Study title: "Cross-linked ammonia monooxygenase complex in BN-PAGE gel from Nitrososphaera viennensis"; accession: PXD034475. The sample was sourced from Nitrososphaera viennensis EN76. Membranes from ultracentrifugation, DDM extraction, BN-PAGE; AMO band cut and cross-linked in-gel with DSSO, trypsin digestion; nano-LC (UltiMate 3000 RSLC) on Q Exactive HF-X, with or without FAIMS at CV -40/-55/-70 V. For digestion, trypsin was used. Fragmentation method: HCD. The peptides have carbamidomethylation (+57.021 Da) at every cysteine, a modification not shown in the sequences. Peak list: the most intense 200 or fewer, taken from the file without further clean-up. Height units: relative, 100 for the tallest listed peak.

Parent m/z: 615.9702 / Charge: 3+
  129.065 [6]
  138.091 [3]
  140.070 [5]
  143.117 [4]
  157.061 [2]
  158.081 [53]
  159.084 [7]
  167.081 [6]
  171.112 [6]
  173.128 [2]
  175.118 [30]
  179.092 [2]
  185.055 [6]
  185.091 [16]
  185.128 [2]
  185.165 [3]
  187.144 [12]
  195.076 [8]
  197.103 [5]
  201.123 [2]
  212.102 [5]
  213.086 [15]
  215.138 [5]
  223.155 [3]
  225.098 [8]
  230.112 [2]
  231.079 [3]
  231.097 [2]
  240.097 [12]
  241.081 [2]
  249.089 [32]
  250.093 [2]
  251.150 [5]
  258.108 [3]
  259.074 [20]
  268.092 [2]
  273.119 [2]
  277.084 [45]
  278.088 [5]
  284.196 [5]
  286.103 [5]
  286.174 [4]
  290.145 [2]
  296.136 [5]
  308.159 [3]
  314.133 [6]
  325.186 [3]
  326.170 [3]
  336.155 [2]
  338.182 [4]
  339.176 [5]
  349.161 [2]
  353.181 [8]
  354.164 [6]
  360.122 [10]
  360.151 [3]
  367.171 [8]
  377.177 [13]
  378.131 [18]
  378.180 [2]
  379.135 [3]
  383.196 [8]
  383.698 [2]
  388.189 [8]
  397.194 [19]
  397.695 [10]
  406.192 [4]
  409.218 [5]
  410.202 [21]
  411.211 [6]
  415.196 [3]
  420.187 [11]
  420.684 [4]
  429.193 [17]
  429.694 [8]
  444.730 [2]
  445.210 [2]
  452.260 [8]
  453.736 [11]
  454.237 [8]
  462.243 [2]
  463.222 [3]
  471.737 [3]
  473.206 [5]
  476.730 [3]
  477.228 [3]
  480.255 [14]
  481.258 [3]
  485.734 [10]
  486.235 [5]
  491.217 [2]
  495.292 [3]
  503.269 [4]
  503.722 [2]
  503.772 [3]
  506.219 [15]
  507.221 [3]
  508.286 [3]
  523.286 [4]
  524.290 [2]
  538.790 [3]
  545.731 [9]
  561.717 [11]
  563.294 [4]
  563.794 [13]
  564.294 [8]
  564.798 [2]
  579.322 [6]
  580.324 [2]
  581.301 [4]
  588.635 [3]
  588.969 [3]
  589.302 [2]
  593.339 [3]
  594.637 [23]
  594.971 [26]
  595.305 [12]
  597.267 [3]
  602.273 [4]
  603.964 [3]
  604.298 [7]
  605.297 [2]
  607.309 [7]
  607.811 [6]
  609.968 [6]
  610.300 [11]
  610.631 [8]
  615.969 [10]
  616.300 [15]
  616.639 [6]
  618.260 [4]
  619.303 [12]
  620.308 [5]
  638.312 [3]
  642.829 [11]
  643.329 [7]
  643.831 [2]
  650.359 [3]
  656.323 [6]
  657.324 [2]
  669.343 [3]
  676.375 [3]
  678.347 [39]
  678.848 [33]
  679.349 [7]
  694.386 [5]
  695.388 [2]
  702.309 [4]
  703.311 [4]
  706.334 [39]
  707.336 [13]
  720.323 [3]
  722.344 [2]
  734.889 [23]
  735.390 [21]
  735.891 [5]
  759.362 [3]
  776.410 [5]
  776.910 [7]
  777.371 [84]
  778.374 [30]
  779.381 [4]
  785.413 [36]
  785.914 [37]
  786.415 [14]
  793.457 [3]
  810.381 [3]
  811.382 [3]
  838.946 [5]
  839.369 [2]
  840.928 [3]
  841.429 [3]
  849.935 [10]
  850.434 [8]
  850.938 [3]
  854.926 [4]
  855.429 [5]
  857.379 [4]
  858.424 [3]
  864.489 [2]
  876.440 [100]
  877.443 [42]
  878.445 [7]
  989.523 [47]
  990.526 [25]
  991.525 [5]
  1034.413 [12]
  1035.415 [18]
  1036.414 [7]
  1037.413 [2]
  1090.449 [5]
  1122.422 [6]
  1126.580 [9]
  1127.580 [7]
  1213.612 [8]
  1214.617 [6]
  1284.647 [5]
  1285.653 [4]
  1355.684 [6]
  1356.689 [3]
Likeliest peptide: M(ox)ETIAASHLVASLESDR
Probability correct: 0.99
PTMs: oxidation on M1
Chemical formula: C76H128N22O29S
Error: -2.7 ppm
Bonds covered: 16 of 16
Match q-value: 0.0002
Protein: Putative aspartokinase (NVIE_021110, A0A060HLL3)
Location: 339-355
Order not fixed by the main ion series: none
Labelled peaks:
143.117 int. VA-CO
171.112 int. VA
173.128 int. SL-CO
175.118 y1
185.128 int. IA
187.144 int. TI-CO
197.103 int. SH-CO
201.123 int. SL
212.102 int. AAS-H2O
213.086 b2-CH4SO
215.138 int. TI
223.155 int. HL-CO
225.098 int. SH
230.112 int. AAS
231.097 int. ET
249.089 a2
250.093 a2 iso1
251.150 int. HL
259.074 b2-H2O
273.119 y2-NH3
277.084 b2
278.088 b2 iso1
284.196 int. LVA
286.174 int. TIA
290.145 y2
296.136 int. ASH
314.133 b3-CH4SO
338.182 int. SHL
360.122 b3-H2O
360.151 y3-NH3
367.171 int. AASH
377.177 y3
378.131 b3
378.180 y3 iso1
379.135 b3 iso1
409.218 int. ASHL
420.187 b8-H2O++
429.193 b8++
429.694 b8++ iso1
463.222 a4
473.206 b4-H2O
476.730 b9-H2O++
477.228 b9-H2O++ iso1
485.734 b9++
486.235 b9++ iso1
491.217 b4
506.219 y4
507.221 y4 iso1
563.794 y10++
564.294 y10++ iso1
564.798 y10++ iso2
594.637 parent-CH4SO+++
594.971 parent-CH4SO+++ iso1
595.305 parent-CH4SO+++ iso2
602.273 y5-NH3
607.309 y11++
607.811 y11++ iso1
609.968 parent-H2O+++
610.300 parent-NH3+++
610.631 parent-NH3+++ iso1
615.969 parent+++
616.300 parent+++ iso1
616.639 parent+++ iso2
619.303 y5
620.308 y5 iso1
642.829 y12++
643.329 y12++ iso1
643.831 y12++ iso2
656.323 b7-CH4SO
657.324 b7-CH4SO iso1
669.343 y13-H2O++
678.347 y13++
678.848 y13++ iso1
679.349 y13++ iso2
702.309 b7-H2O
706.334 y6
707.336 y6 iso1
720.323 b7
734.889 y14++
735.390 y14++ iso1
735.891 y14++ iso2
759.362 y7-H2O
776.410 y15-H2O++
776.910 y15-H2O++ iso1
777.371 y7
778.374 y7 iso1
779.381 y7 iso2
785.413 y15++
785.914 y15++ iso1
786.415 y15++ iso2
839.369 b8-H2O
840.928 y16-H2O++
841.429 y16-H2O++ iso1
849.935 y16++
850.434 y16++ iso1
850.938 y16++ iso2
857.379 b8
858.424 y8-H2O
876.440 y8
877.443 y8 iso1
878.445 y8 iso2
989.523 y9
990.526 y9 iso1
991.525 y9 iso2
1126.580 y10
1127.580 y10 iso1
1213.612 y11
1214.617 y11 iso1
1284.647 y12
1285.653 y12 iso1
1355.684 y13
1356.689 y13 iso1